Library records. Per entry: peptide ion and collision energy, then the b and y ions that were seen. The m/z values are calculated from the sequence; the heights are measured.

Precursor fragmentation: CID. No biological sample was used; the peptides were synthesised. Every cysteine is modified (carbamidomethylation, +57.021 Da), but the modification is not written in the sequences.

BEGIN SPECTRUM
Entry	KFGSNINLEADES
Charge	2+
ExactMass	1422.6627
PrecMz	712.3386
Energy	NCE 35
Ion m/z	Relative intensity	ion
235.092	3	y2
276.171	1	b2
324.179	1	b6 2+
333.192	1	b3
350.119	3	y3
381.201	1	b7 2+
420.224	1	b4
421.157	4	y4
502.264	2	b9 2+
534.267	2	b5
537.783	4	b10 2+
550.199	12	y5
595.296	17	b11 2+
647.351	19	b6
659.817	100	b12 2+
663.283	6	y6
761.394	8	b7
777.326	8	y7
874.478	24	b8
890.410	2	y8
1003.521	23	b9
1004.453	10	y9
1074.558	15	b10
1091.485	2	y10
1148.507	1	y11
1189.585	15	b11
1295.575	1	y12
1318.627	1	b12
END SPECTRUM

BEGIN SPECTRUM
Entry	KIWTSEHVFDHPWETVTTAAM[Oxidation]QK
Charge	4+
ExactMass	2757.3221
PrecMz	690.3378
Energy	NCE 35
Ion m/z	Relative intensity	ion
211.607	2	y3 2+
214.636	1	b3 2+
242.186	2	b2
247.126	2	y4 2+
275.171	2	y2
327.843	1	b8 3+
333.168	6	y6 2+
373.198	3	b6 2+
376.866	1	b9 3+
383.692	9	y7 2+
415.208	2	b10 3+
422.207	10	y3
428.266	2	b3
433.226	4	y8 2+
441.727	8	b7 2+
483.750	2	y9 2+
491.261	6	b8 2+
493.244	39	y4
493.246	39	b12 3+
529.313	4	b4
544.256	9	y14 3+
548.271	3	y10 2+
555.272	6	b13 3+
564.281	35	y5
593.279	5	y15 3+
598.286	23	b14 3+
616.345	7	b5
622.309	11	b10 2+
626.301	62	y16 3+
631.969	53	b15 3+
664.992	61	b16 3+
665.329	61	y6
671.988	100	y17 3+
698.674	5	b17 3+
715.002	3	y18 3+
732.357	7	b18 3+
739.365	4	b12 2+
745.388	2	b6
756.036	6	b19 3+
758.367	4	y13 2+
766.376	66	y7
777.695	6	y20 3+
779.715	7	b20 3+
815.880	5	y14 2+
828.727	10	b21 3+
832.404	8	b13 2+
839.722	18	y21 3+
865.445	10	y8
871.413	20	b22 3+
877.416	34	y22 3+
882.447	13	b7
889.414	5	y15 2+
896.926	10	b14 2+
938.949	49	y16 2+
947.450	34	b15 2+
966.492	6	y9
981.515	2	b8
996.984	59	b16 2+
1007.478	2	y17 2+
1047.508	15	b17 2+
1071.999	3	y18 2+
1095.535	8	y10
1098.031	6	b18 2+
1115.515	1	y19 2+
1128.584	1	b9
1133.550	2	b19 2+
1166.039	1	y20 2+
1243.611	4	b10
1281.614	1	y11
1378.667	1	y12
1380.670	1	b11
END SPECTRUM

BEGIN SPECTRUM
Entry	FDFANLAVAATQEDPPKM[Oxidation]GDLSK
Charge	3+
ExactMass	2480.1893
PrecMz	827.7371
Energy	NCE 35
Ion m/z	Relative intensity	ion
260.142	1	y5 2+
263.103	4	b2
347.229	1	y3
397.707	1	y7 2+
410.171	5	b3
446.234	2	y8 2+
462.256	1	y4
481.208	3	b4
494.760	16	y9 2+
519.277	1	y5
552.274	2	y10 2+
595.251	4	b5
666.313	1	y6
708.335	12	b6
731.348	8	y13 2+
766.867	21	y14 2+
779.372	7	b7
794.408	1	y7
802.385	49	y15 2+
851.919	47	y16 2+
878.441	7	b8
887.438	100	y17 2+
891.460	1	y8
943.980	27	y18 2+
949.478	5	b9
981.967	1	b18 2+
988.513	21	y9
1001.002	48	y19 2+
1010.478	1	b19 2+
1020.515	2	b10
1036.520	29	y20 2+
1067.991	1	b20 2+
1103.540	2	y10
1110.054	47	y21 2+
1121.563	1	b11
1124.533	1	b21 2+
1167.568	8	y22 2+
1168.049	8	b22 2+
1232.583	1	y11
1249.621	1	b12
1360.641	1	y12
1378.664	1	b13
1461.689	1	y13
1493.691	3	b14
1532.726	1	y14
END SPECTRUM

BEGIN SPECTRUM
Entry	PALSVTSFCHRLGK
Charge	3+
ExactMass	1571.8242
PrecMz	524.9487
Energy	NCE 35
Ion m/z	Relative intensity	ion
159.113	1	y3 2+
169.097	8	b2
204.134	1	y2
237.163	1	y4 2+
282.181	5	b3
305.693	1	y5 2+
317.218	1	y3
369.213	2	b4
385.708	1	y6 2+
459.242	2	y7 2+
468.282	2	b5
473.319	3	y4
502.758	3	y8 2+
550.763	1	b10 2+
553.282	10	y9 2+
569.329	1	b6
602.816	10	y10 2+
610.378	3	y5
628.814	3	b11 2+
646.332	43	y11 2+
656.361	1	b7
685.356	3	b12 2+
702.874	100	y12 2+
713.867	3	b13 2+
738.393	50	y13 2+
770.409	2	y6
803.430	1	b8
917.477	1	y7
963.460	1	b9
1004.509	1	y8
1100.519	1	b10
1105.557	1	y9
1204.625	1	y10
1291.658	1	y11
END SPECTRUM

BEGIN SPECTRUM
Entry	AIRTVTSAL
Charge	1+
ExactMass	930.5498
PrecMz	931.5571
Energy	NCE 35
Ion m/z	Relative intensity	ion
290.171	1	y3
341.230	30	b3
391.219	3	y4
442.277	21	b4
490.287	4	y5
541.346	14	b5
591.335	2	y6
642.393	13	b6
729.425	29	b7
747.436	47	y7
800.462	100	b8
860.520	9	y8
END SPECTRUM

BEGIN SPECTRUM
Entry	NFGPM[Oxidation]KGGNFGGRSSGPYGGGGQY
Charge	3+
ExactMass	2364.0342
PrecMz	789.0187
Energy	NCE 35
Ion m/z	Relative intensity	ion
262.119	3	b2
310.140	2	y2
319.140	2	b3
346.165	1	b6 2+
367.161	2	y3
416.193	1	b4
424.183	2	y4
460.208	1	b9 2+
481.204	4	y5
533.742	3	b10 2+
538.226	16	y6
562.253	1	b11 2+
563.228	1	b5
590.764	1	b12 2+
593.268	1	y12 2+
621.779	2	y13 2+
650.289	3	y14 2+
668.814	10	b13 2+
701.289	2	y7
712.330	10	b14 2+
723.823	4	y15 2+
748.345	2	b7
755.846	16	b15 2+
780.845	1	y16 2+
798.342	6	y8
805.366	1	b8
809.356	1	y17 2+
832.884	3	b17 2+
837.866	2	y18 2+
855.363	10	y9
901.914	1	y19 2+
914.415	100	b18 2+
919.409	3	b9
942.926	24	b19 2+
971.437	30	b20 2+
975.432	1	y20 2+
999.947	32	b21 2+
1023.958	17	y21 2+
1028.458	32	b22 2+
1029.427	10	y11
1052.469	62	y22 2+
1066.477	2	b10
1092.487	57	b23 2+
1123.499	1	b11
1126.003	1	y23 2+
1180.520	1	b12
1185.528	1	y12
1242.550	2	y13
1299.571	2	y14
1336.621	1	b13
1423.654	1	b14
1446.640	1	y15
1567.707	1	b16
END SPECTRUM

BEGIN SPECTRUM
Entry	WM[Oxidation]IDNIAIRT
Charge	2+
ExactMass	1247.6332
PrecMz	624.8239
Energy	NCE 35
Ion m/z	Relative intensity	ion
276.167	31	y2
287.190	1	y5 2+
334.122	23	b2
344.211	1	y6 2+
389.251	16	y3
447.206	10	b3
458.267	1	y8 2+
460.288	41	y4
531.784	2	y9 2+
562.233	8	b4
565.295	80	b9 2+
573.372	11	y5
676.276	4	b5
687.415	18	y6
789.360	11	b6
802.442	36	y7
860.397	6	b7
915.526	100	y8
973.481	18	b8
1062.561	7	y9
1129.582	1	b9
END SPECTRUM

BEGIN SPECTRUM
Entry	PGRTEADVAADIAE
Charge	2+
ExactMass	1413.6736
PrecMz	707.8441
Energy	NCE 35
Ion m/z	Relative intensity	ion
219.098	2	y2
311.183	1	b3
332.182	2	y3
364.172	4	b7 2+
412.230	1	b4
413.706	3	b8 2+
447.209	2	y4
449.225	7	b9 2+
484.743	5	b10 2+
518.246	2	y5
541.273	7	b5
542.257	100	b11 2+
589.283	7	y6
598.799	41	b12 2+
612.310	6	b6
634.318	27	b13 2+
659.318	1	y13 2+
688.351	3	y7
727.337	19	b7
803.378	1	y8
826.405	19	b8
874.415	1	y9
897.442	13	b9
968.480	14	b10
1003.458	1	y10
1083.506	27	b11
1104.505	1	y11
1196.591	8	b12
1260.607	1	y12
1267.628	2	b13
1317.628	1	y13
END SPECTRUM

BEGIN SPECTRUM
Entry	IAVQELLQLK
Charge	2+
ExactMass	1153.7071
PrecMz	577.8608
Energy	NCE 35
Ion m/z	Relative intensity	ion
185.128	13	b2
260.197	16	y2
284.197	12	b3
388.255	38	y3
412.255	11	b4
436.266	6	y7 2+
485.800	100	y8 2+
501.340	42	y4
521.319	5	y9 2+
541.298	16	b5
614.424	31	y5
654.382	25	b6
743.466	46	y6
767.466	27	b7
871.525	60	y7
895.525	18	b8
970.593	37	y8
1008.609	22	b9
1041.630	10	y9
END SPECTRUM